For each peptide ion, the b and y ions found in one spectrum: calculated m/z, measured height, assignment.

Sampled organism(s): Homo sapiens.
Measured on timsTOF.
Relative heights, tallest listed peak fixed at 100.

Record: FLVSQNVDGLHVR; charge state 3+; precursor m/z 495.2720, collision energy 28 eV
1. 261.160,38 <b2>
2. 274.187,49 <y2>
3. 291.180,96 <y5++>
4. 411.246,61 <y3>
5. 455.249,89 <y8++>
6. 524.330,40 <y4>
7. 562.794,100 <y10++>
8. 575.319,33 <b5>
9. 581.352,73 <y5>
10. 612.328,61 <y11++>
11. 668.870,99 <y12++>
12. 696.379,88 <y6>
13. 795.447,54 <y7>
14. 909.490,52 <y8>
15. 1037.549,35 <y9>
16. 1124.581,47 <y10>

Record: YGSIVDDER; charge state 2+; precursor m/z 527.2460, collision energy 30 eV
1. 221.092,51 <b2>
2. 304.162,57 <y2>
3. 308.124,23 <b3>
4. 419.188,47 <y3>
5. 421.208,45 <b4>
6. 520.277,17 <b5>
7. 534.215,25 <y4>
8. 633.284,100 <y5>
9. 635.304,7 <b6>
10. 746.368,38 <y6>
11. 833.400,17 <y7>
12. 890.421,62 <y8>

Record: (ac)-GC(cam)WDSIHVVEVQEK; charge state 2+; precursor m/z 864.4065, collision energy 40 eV
1. 260.070,93 <b2>
2. 276.155,100 <y2>
3. 404.214,30 <y3>
4. 503.282,30 <y4>
5. 561.176,55 <b4>
6. 632.325,42 <y5>
7. 648.208,35 <b5>
8. 731.393,47 <y6>
9. 830.462,46 <y7>
10. 967.521,59 <y8>
11. 997.420,66 <b8>
12. 1080.605,16 <y9>
13. 1167.637,48 <y10>
14. 1225.531,34 <b10>
15. 1452.658,25 <b12>

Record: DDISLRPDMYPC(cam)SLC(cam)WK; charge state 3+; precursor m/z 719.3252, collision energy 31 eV
1. 231.061,100 <b2>
2. 333.192,70 <y2>
3. 431.177,69 <b4>
4. 475.715,52 <y7++>
5. 493.223,63 <y3>
6. 557.246,97 <y8++>
7. 853.370,45 <y6>
8. 906.915,52 <y14++>
9. 912.442,29 <b8>
10. 950.422,70 <y7>
11. 963.457,79 <y15++>
12. 1043.483,32 <b9>
13. 1206.546,34 <b10>

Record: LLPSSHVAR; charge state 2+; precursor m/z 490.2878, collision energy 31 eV
1. 227.175,9 <b2>
2. 246.156,6 <y2>
3. 345.224,35 <y3>
4. 482.283,10 <y4>
5. 569.315,19 <y5>
6. 656.347,68 <y6>
7. 753.400,100 <y7>
8. 805.457,8 <b8>
9. 866.484,7 <y8>

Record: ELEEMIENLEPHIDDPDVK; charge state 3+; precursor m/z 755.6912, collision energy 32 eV
1. 246.181,53 <y2>
2. 458.261,64 <y4>
3. 501.219,87 <b4>
4. 518.259,54 <y9++>
5. 582.780,100 <y10++>
6. 632.260,39 <b5>
7. 696.344,80 <y12++>
8. 745.344,51 <b6>
9. 760.865,90 <y13++>
10. 801.399,51 <y7>
11. 817.407,27 <y14++>
12. 882.927,86 <y15++>
13. 938.458,36 <y8>
14. 947.449,98 <y16++>
15. 1011.970,66 <y17++>
16. 1035.510,38 <y9>

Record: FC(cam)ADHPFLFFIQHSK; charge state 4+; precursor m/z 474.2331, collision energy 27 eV
1. 234.145,75 <y2>
2. 364.645,77 <b6++>
3. 371.204,27 <y3>
4. 380.211,93 <y6++>
5. 453.745,100 <y7++>
6. 494.170,49 <b4>
7. 494.721,33 <b8++>
8. 499.262,29 <y4>
9. 568.255,25 <b9++>
10. 612.346,52 <y5>
11. 631.229,35 <b5>
12. 728.282,27 <b6>
13. 758.391,25 <y12++>
14. 759.415,40 <y6>
15. 875.350,49 <b7>
16. 906.483,30 <y7>
17. 988.435,79 <b8>
18. 1019.567,50 <y8>
19. 1135.503,17 <b9>

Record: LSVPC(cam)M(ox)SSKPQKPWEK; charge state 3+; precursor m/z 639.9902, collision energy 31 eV
1. 456.751,69 <y7++>
2. 559.287,50 <y4>
3. 681.348,52 <y11++>
4. 687.382,27 <y5>
5. 809.889,100 <y13++>
6. 859.424,37 <y14++>
7. 902.940,23 <y15++>
8. 912.494,40 <y7>
9. 1127.621,23 <y9>

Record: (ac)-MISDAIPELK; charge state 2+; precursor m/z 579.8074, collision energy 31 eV
1. 486.292,100 <y4>
2. 560.238,31 <b5>
3. 599.376,24 <y5>
4. 670.413,18 <y6>
5. 673.323,46 <b6>
6. 785.440,45 <y7>
7. 872.472,59 <y8>
8. 985.556,32 <y9>
9. 1012.502,14 <b9>

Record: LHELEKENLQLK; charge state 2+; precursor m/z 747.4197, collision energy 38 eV
1. 251.150,76 <b2>
2. 380.193,79 <b3>
3. 388.255,59 <y3>
4. 493.277,100 <b4>
5. 615.382,37 <y5>
6. 622.320,99 <b5>
7. 744.425,77 <y6>
8. 750.414,82 <b6>
9. 872.520,94 <y7>
10. 1001.563,95 <y8>
11. 1106.584,55 <b9>
12. 1114.647,64 <y9>
13. 1234.643,64 <b10>
14. 1243.689,45 <y10>

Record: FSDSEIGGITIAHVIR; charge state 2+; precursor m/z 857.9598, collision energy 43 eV
1. 288.203,19 <y2>
2. 350.135,19 <b3>
3. 387.271,42 <y3>
4. 437.167,20 <b4>
5. 524.330,28 <y4>
6. 566.209,44 <b5>
7. 595.367,44 <y5>
8. 679.293,47 <b6>
9. 708.452,16 <y6>
10. 736.315,14 <b7>
11. 793.336,14 <b8>
12. 809.499,100 <y7>
13. 906.420,28 <b9>
14. 922.583,16 <y8>
15. 979.605,59 <y9>
16. 1007.468,9 <b10>
17. 1036.626,71 <y10>
18. 1120.552,11 <b11>
19. 1149.710,35 <y11>
20. 1191.589,9 <b12>
21. 1278.753,8 <y12>
22. 1328.648,17 <b13>
23. 1365.785,10 <y13>
24. 1427.717,12 <b14>
25. 1480.812,24 <y14>
26. 1540.801,5 <b15>

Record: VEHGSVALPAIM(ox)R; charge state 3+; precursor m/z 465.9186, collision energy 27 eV
1. 302.168,45 <y5++>
2. 305.153,13 <b6++>
3. 322.154,11 <y2>
4. 358.710,42 <y6++>
5. 366.177,25 <b3>
6. 423.199,19 <b4>
7. 435.238,15 <y3>
8. 506.276,74 <y4>
9. 510.231,15 <b5>
10. 603.328,100 <y5>
11. 609.299,11 <b6>
12. 680.336,68 <b7>
13. 716.412,15 <y6>
14. 787.449,14 <y7>
15. 793.420,35 <b8>
16. 961.510,14 <b10>